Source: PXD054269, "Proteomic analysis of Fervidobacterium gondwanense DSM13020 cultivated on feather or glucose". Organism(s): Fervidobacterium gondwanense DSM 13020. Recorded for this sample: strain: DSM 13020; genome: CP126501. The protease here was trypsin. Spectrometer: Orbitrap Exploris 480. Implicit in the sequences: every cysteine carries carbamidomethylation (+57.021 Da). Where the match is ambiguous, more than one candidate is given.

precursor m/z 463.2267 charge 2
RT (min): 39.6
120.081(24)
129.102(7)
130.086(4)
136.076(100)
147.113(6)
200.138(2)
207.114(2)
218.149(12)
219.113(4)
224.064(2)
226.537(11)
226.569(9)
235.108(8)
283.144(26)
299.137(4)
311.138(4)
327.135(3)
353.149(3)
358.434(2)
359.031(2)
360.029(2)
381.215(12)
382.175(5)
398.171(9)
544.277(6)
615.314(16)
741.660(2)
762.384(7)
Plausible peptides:
- YFAYYAK [confident, 99%]
Formula: C48H60N8O11
Calculated mass: 924.4382 Da
Mass error: +0.7 ppm
Intensity explained: 89%
Taxon: Fervidobacterium gondwanense
Measured neutral mass: 924.439 Da
Fragment ions: y1 147.113 | y2 218.149 | y3 381.215 | y4 544.277 | y5 615.314 | y6 762.384 | b2 311.138 | b3 382.175 | y1-H2O 129.102 | y1-NH3 130.086 | y2-H2O 200.138 | a2 283.144 | internal AY-CO 207.114 | internal FA 219.113 | internal AY 235.108 | internal YY-CO 299.137 | internal YY 327.135 | internal AYY 398.171 | immonium F 120.081 | immonium Y 136.076